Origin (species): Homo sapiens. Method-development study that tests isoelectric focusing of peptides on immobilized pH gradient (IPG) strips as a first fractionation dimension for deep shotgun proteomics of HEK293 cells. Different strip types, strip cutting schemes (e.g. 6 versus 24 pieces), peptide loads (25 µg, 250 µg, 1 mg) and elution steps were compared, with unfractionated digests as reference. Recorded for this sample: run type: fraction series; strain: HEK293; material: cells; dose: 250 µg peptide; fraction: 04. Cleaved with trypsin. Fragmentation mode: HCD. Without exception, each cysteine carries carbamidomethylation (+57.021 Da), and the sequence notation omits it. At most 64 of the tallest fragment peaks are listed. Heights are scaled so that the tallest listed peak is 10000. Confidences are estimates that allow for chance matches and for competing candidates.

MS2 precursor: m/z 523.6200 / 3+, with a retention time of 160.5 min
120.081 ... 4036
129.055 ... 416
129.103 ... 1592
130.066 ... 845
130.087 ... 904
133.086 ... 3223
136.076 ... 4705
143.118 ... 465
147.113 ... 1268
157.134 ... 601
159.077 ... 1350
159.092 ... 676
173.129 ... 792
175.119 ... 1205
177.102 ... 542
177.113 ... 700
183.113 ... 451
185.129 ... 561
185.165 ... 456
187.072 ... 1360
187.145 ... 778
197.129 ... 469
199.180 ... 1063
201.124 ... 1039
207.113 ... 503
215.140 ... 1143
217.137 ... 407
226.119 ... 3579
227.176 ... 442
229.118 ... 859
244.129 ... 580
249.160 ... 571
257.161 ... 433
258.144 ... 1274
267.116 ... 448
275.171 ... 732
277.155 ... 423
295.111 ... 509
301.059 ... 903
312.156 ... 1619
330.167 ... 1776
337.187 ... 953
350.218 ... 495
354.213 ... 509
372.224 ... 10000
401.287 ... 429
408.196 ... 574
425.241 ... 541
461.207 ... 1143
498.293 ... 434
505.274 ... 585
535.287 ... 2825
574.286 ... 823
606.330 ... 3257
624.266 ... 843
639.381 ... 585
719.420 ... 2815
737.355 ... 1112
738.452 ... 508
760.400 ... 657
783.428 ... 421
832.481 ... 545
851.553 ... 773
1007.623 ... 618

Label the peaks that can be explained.
147.113 [y1 +K]; 275.171 [y2 +Q]; 372.224 [y3 +P]; 535.287 [y4 +Y]; 606.330 [y5 +A]; 229.118 [b2 +ID]; 330.167 [b3 +T]; 574.286 [b5 +LM]; 737.355 [b6 +Y]; 129.103 [y1-H2O]; 130.087 [y1-NH3]; 257.161 [y2-H2O]; 258.144 [y2-NH3]; 354.213 [y3-H2O]; 312.156 [b3-H2O]; 425.241 [b4-H2O]; 201.124 [a2]; 157.134 [internal LA-CO]; 185.129 [internal LA]; 187.145 [internal TL-CO]; 197.129 [internal TL-H2O]; 199.180 [internal LL-CO]; 215.140 [internal TL]; 226.119 [internal PQ]; 227.176 [internal LL]; 249.160 [internal YL-CO]; 267.116 [internal MY-CO]; 277.155 [internal YL]; 295.111 [internal MY]; 408.196 [internal LMY]; 461.207 [internal DTLM]; 136.076 [imm(Y)]

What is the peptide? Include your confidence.
IDTLMYLLAYPQK - near certain, 99%

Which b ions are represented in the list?
b2, b3, b5 and b6.